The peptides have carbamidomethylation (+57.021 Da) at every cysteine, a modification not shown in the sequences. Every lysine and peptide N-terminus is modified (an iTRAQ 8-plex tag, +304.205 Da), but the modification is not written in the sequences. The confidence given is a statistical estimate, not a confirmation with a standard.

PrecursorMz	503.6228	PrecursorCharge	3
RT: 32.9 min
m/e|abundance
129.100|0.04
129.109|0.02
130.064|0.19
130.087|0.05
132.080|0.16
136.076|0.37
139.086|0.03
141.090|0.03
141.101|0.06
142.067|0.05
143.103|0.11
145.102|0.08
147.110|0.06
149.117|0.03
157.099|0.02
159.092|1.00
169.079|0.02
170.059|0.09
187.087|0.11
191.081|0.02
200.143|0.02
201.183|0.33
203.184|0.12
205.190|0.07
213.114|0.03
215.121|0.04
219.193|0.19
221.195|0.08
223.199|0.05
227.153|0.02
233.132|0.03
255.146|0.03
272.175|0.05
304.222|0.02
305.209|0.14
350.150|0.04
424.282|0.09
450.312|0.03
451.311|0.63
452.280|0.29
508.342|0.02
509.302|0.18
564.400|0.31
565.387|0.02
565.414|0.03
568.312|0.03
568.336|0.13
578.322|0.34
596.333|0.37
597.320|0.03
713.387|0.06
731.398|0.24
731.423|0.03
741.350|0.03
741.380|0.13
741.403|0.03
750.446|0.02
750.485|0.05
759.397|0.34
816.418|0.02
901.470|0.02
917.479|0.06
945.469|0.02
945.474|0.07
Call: FGSYWIK, probability 99%
PTMs: only the fixed ones; Molecular formula: C60[13C]14H109N15[15N]2O16; Calculated mass: 1507.8649 Da; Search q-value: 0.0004; Measured neutral mass: 1507.847 Da
Marked peaks:
m/z 136.076: Imm-Y
m/z 159.092: Imm-W
m/z 305.209: cleaved tag
m/z 350.150: YW internal
m/z 424.282: a(1)
m/z 452.280: b(1)
m/z 509.302: b(2)
m/z 564.400: y(2)
m/z 568.336: a(3)
m/z 578.322: b(3)-H2O
m/z 596.333: b(3)
m/z 731.398: a(4)
m/z 741.380: b(4)-H2O
m/z 750.485: y(3)
m/z 759.397: b(4)
m/z 917.479: a(5)
m/z 945.474: b(5)

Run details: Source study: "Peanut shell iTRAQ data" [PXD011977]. Source species: Arachis hypogaea. Sample details: run type: fraction series; material: shell; extract: high-pH reversed-phase peptide fraction; itraq channels: mixed treatment conditions. Digestion: trypsin. Instrument = TripleTOF 5600.